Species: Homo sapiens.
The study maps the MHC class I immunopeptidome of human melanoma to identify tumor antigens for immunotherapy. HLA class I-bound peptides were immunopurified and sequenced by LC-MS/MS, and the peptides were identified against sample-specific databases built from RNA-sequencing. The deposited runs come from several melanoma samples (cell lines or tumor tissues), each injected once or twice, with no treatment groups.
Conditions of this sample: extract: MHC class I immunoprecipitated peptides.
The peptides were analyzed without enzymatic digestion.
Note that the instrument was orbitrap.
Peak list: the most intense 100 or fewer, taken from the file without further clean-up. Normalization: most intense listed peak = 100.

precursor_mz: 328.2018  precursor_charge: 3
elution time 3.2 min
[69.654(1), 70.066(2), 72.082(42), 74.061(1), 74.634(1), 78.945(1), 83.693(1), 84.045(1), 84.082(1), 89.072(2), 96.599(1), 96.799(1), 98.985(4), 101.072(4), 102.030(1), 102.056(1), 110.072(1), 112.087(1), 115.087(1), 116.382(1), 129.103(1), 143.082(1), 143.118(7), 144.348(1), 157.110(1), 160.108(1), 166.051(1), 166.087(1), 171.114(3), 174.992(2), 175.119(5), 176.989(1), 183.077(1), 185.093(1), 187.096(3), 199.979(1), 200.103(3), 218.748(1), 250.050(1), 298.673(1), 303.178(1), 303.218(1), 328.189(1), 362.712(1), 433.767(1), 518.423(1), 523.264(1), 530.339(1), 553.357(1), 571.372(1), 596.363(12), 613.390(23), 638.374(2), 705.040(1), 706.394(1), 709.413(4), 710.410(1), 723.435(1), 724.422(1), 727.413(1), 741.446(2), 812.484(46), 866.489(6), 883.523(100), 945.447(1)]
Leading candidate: VAAQPGRKR - 95%
Chemical formula: C41H75N17O11
Calculated mass: 981.5832 Da
Error: +0.4 ppm
Intensity explained: 89%
Backbone bonds with an ion: 6 of 8
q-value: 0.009
Protein match: Histone acetyltransferase KAT5 (KAT5, Q92993)
Protein positions: 180-188
Protein's organism: Homo sapiens
Precursor neutral mass: 981.584 Da
Residues the ladder does not order: P5-R7
Fragment annotation: 70.07 Imm-P, 72.08 Imm-V, 84.05 Imm-Q-NH3, 84.08 Imm-K-NH3, 101.07 Imm-Q, 112.09 Imm-R-NH3, 115.09 int. AA-CO, 143.08 int. AA, 143.12 a2+, 157.11 y1-H2O+, 171.11 b2+, 175.12 y1+, 200.10 int. AQ, 303.22 y2+, 362.71 y6-NH3++, 596.36 y5-NH3+, 613.39 y5+, 724.42 y6-NH3+, 741.45 y6+, 812.48 y7+, 866.49 y8-NH3+, 883.52 y8+